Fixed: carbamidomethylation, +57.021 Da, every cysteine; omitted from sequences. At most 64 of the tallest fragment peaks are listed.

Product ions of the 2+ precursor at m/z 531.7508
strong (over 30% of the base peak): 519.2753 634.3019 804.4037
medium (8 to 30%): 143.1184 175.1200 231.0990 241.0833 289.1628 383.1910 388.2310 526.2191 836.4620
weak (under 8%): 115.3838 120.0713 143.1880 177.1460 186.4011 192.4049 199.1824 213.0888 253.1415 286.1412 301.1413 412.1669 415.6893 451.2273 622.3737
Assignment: EEGLDMVNR
Conf.: very strong, 99%
Mods: none; Theoretical neutral mass: 1061.4812 Da; Mass error: +5.5 ppm; Matched intensity: 74%; Cleavages seen: 6 of 8; From protein: PABIR family member 2 (PABIR2, Q7Z309); Residues: 60-68; Precursor neutral mass: 1061.487 Da; Residues whose order the peaks leave open: G3-L4
Ion assignments: 634.3019 y5+, 804.4037 y7+, 519.2753 y4+, 388.2310 y3+, 289.1628 y2+, 231.0990 a2+, 241.0833 b2-H2O+, 175.1200 y1+, 526.2191 b5-H2O+, 286.1412 internal-GLD

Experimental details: Organism: Homo sapiens. Fragmentation was carried out by HCD.